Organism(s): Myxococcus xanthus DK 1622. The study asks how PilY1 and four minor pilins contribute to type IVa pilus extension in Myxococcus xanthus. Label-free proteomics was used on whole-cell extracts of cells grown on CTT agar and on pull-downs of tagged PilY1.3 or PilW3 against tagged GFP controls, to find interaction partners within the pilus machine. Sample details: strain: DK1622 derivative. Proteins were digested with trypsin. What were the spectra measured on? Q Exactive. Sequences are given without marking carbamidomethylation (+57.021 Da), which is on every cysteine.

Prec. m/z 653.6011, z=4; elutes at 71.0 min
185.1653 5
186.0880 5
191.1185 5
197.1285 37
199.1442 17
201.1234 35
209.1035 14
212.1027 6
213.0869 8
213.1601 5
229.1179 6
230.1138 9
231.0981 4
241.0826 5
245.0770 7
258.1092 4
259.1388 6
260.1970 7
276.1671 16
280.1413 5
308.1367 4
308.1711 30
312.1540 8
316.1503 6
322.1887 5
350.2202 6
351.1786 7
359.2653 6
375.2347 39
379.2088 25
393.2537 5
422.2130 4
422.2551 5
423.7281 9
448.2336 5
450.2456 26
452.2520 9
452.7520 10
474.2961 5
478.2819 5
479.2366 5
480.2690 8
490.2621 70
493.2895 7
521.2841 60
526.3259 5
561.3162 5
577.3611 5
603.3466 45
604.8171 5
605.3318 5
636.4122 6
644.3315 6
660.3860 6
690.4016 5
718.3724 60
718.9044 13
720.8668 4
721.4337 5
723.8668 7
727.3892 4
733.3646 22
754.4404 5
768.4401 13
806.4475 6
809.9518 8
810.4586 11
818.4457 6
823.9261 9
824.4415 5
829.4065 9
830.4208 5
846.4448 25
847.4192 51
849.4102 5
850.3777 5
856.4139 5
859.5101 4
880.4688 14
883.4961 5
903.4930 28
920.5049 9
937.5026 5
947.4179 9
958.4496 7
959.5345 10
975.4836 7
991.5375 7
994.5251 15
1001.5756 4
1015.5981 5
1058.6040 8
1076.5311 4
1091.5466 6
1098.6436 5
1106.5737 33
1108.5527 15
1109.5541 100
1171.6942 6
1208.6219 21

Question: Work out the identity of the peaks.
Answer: 185.1653 is int LV-CO; 201.1234 is int VT; 209.1035 is int AH; 212.1027 is int TQ-H2O; 213.0869 is int PD; 213.1601 is int LV; 229.1179 is int DL; 230.1138 is int TQ; 245.0770 is int ED; 258.1092 is int QE; 259.1388 is y2-NH3+; 276.1671 is y2+; 280.1413 is int AHA; 308.1711 is b3+; 316.1503 is int DVT; 322.1887 is int LHA; 350.2202 is int VLH; 351.1786 is y6-NH3++; 375.2347 is y3+; 379.2088 is b4+; 422.2551 is a5+; 423.7281 is b9++; 450.2456 is b5+; 479.2366 is y8-H2O++; 480.2690 is b10++; 490.2621 is y4+; 493.2895 is a6+; 521.2841 is b6+; 603.3466 is y5+; 690.4016 is b14++; 718.3724 is y6+; 718.9044 is b15++; 720.8668 is y13++; 733.3646 is b8+; 768.4401 is b16++; 809.9518 is b17-H2O++; 810.4586 is b17-H2O++ isotope; 829.4065 is y7-H2O+; 846.4448 is b9+; 847.4192 is y7+; 958.4496 is y8-NH3+; 959.5345 is b10+; 975.4836 is y8+; 1058.6040 is b11+; 1076.5311 is y9+; 1171.6942 is b12+

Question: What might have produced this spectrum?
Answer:
- VAHAAAPDLLVLHAGVTQEDLDVTR (almost certain, 99%)

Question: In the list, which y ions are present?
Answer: y2, y3, y4, y5, y6, y7, y8, y9 and y13.

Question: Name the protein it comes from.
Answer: Calcineurin-like phosphoesterase domain-containing protein (MXAN_6890, Q1CX68), residues 193 to 217.

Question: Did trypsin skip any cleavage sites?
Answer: Missed cleavages: none.

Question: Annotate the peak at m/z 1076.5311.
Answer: The peak at m/z 1076.5311 comes from y9+, that is, the last 9 residues (TQEDLDVTR), charge 1+.